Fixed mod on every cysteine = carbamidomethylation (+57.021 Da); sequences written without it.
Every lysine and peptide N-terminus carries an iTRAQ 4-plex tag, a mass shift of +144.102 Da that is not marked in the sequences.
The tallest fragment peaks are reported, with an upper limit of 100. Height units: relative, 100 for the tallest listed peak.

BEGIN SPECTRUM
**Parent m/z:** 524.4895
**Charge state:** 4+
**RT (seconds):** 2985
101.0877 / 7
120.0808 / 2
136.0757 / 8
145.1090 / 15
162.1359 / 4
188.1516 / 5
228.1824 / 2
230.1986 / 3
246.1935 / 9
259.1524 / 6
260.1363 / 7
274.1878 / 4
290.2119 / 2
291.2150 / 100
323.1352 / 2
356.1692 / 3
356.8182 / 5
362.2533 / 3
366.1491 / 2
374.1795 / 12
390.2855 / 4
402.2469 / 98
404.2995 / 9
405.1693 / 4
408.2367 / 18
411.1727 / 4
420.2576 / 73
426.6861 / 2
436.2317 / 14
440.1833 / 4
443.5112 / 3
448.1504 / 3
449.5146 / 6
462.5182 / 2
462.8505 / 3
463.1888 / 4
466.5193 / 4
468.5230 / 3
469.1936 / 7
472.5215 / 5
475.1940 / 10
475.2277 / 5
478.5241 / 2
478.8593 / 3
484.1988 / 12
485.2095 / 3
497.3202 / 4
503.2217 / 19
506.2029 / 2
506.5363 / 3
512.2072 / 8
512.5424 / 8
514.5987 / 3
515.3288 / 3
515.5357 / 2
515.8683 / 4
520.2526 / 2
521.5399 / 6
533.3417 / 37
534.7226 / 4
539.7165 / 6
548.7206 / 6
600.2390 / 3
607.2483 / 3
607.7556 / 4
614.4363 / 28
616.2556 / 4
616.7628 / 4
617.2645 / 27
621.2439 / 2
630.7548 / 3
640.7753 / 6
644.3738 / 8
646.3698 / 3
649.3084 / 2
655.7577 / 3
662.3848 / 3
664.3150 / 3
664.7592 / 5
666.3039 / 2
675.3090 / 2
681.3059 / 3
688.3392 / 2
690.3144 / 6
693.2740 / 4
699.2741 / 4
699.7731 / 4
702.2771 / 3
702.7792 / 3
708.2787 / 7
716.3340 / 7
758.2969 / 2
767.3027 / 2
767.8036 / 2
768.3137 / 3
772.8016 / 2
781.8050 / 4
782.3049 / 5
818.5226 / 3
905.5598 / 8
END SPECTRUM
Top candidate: DNENVVNEYSSELEK, carrying a calcium ion in place of two protons (+37.947 Da) at an undetermined site (strong)
Protein match: Fibrinogen beta chain (FGB, P02675) | Protein's organism: Homo sapiens | Precursor neutral mass: 2093.929 Da
Fragment assignments:
y1: 291.2150
y2-18: 402.2469
y2: 420.2576
y3: 533.3417
b4: 617.2645
b3: 503.2217
cleaved tag: 145.1090
b2: 374.1795
Y immonium: 136.0757
y4-18: 644.3738
b5: 716.3340
b1: 260.1363
y9(2+): 640.7753
y10(2+): 690.3144
a3: 475.2277
y1-17: 274.1878
y4: 662.3848
b2-18: 356.1692
b4-17: 600.2390
b3-18: 485.2095
y10-18(2+): 681.3059
y3-18: 515.3288
a5: 688.3392

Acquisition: Source species: Homo sapiens. Recorded for this sample: material: brain vessel tissue; groups in itraq mix: control and three intracranial aneurysm subgroups (pooled). The digest was prepared with trypsin. Fragment spectra were generated by HCD and measured on LTQ Orbitrap.